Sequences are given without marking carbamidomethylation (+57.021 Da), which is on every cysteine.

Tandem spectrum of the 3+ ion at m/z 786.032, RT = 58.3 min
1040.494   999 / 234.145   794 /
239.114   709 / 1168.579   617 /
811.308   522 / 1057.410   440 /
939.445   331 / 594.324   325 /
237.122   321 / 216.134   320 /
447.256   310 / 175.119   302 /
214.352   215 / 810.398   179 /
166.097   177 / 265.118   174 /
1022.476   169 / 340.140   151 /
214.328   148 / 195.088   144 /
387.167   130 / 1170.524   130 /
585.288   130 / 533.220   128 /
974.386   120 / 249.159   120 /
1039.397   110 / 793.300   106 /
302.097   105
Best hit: HTYMYDYTIKTESEFGGVSK
Conf.: high, 99%
Molecular formula: C106H154N24O35S
Calculated monoisotopic mass: 2355.0729 Da
Bonds covered: 10 of 19
Protein match: Vitellogenin domain-containing protein (DPMN_192633, A0A9D4BFA6)
Protein positions: 49-68
Taxon: Dreissena polymorpha
Observed mass: 2355.074 Da
Order taken from the database: H1-T2, Y3-M4, Y5-D6, Y7-I9, S13-E14, G16-V18, S19-K20
Fragment assignments: 234.145 is y2 +SK; 447.256 is y5 +GGV; 594.324 is y6 +F; 810.398 is y8 +SE; 939.445 is y9 +E; 1040.494 is y10 +T; 1168.579 is y11 +K; 239.114 is b2 +HT; 533.220 is b4 +YM; 811.308 is b6 +YD; 216.134 is y2-H2O; 1022.476 is y10-H2O; 793.300 is b6-H2O; 1057.410 is b8-H2O; 237.122 is internal TY-CO; 265.118 is internal TY

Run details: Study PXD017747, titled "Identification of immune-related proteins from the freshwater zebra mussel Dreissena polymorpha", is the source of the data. The specimen is from Dreissena polymorpha. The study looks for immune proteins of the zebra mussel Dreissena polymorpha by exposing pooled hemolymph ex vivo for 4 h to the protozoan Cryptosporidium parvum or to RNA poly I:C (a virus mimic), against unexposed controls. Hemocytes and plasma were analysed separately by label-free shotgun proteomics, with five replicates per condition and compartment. Digested with trypsin. Data were collected on Q Exactive HF.